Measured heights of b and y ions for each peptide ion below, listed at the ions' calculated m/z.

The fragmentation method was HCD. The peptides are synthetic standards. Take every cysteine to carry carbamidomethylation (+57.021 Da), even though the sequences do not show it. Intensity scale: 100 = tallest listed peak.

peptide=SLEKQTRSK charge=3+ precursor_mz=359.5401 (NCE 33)
147.113 11 y1
201.123 11 b2
234.145 7 y2
310.180 9 y5^2+
374.227 21 y6^2+
390.246 7 y3
438.749 21 y7^2+
491.294 36 y4
495.291 6 y8^2+
619.352 100 y5
747.447 14 y6
876.490 4 y7

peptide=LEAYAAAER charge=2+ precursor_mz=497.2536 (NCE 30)
175.119 6 y1
243.134 59 b2
304.162 2 y2
314.171 20 b3
340.672 2 y6^2+
375.199 8 y3
446.236 20 y4
477.234 1 b4
517.273 39 y5
548.271 3 b5
619.309 4 b6
680.336 36 y6
751.373 100 y7
880.416 18 y8

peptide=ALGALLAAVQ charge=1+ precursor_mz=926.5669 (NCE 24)
147.076 2 y1
242.150 2 b3
246.145 3 y2
313.187 7 b4
317.182 1 y3
388.219 9 y4
426.271 31 b5
501.303 14 y5
539.355 43 b6
610.392 64 b7
614.387 4 y6
681.429 100 b8
742.446 2 y8
780.498 85 b9

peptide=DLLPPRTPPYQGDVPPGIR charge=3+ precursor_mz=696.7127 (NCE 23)
229.118 29 b2
270.169 5 y5^2+
342.202 13 b3
442.277 1 y4
469.756 6 y9^2+
539.330 19 y5
638.398 4 y6
639.846 2 b11^2+
648.341 3 y12^2+
725.870 2 b13^2+
753.425 2 y7
775.404 3 b14^2+
793.457 2 b7
810.447 11 y8
825.442 9 y15^2+
873.968 100 y16^2+
930.510 6 y17^2+
938.505 4 y9
1150.625 3 b10

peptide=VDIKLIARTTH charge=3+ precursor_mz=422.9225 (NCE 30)
156.077 34 y1
215.103 26 b2
257.124 2 y2
293.159 2 y5^2+
349.701 9 y6^2+
358.172 3 y3
406.243 48 y7^2+
470.290 100 y8^2+
514.273 6 y4
526.832 35 y9^2+
556.345 2 b10^2+
569.366 1 b5
584.346 44 y10^2+
585.310 32 y5
698.394 48 y6
811.478 52 y7
939.573 7 y8

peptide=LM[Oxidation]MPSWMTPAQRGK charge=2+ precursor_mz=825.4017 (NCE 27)
147.113 5 y1
261.127 84 b2
360.235 8 y3
392.167 26 b3
488.294 5 y4
581.295 5 y10^2+
629.822 77 y11^2+
656.384 60 y6
695.342 76 y12^2+
757.432 39 y7
762.331 9 b6
768.860 13 y13^2+
888.472 36 y8
893.372 7 b7
994.419 5 b8
1074.551 12 y9
1161.583 16 y10
1258.636 100 y11
1389.677 34 y12

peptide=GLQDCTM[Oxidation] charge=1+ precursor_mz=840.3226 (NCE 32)
166.053 36 y1
171.113 22 b2
267.101 100 y2
299.171 26 b3
414.198 33 b4
427.132 51 y3
542.159 22 y4
574.229 15 b5
670.217 13 y5
675.277 6 b6

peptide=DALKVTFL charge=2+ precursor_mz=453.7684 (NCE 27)
132.102 100 y1
187.071 40 b2
279.170 33 y2
300.155 9 b3
380.218 5 y3
428.250 6 b4
479.286 4 y4
527.319 17 b5
607.381 39 y5
628.366 53 b6
720.465 48 y6
775.435 36 b7

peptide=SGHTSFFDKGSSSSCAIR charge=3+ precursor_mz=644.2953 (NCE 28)
175.119 11 y1
282.120 53 b3
383.167 32 b4
470.199 5 b5
519.271 11 y4
526.761 26 y10^2+
532.743 11 b10^2+
576.259 11 b11^2+
584.275 21 y11^2+
606.303 21 y5
617.268 11 b6
657.809 16 y12^2+
693.335 32 y6
731.343 26 y13^2+
764.336 16 b7
774.859 63 y14^2+
780.367 37 y7
825.383 100 y15^2+
867.399 26 y8
879.363 26 b8
924.420 79 y9
1052.515 5 y10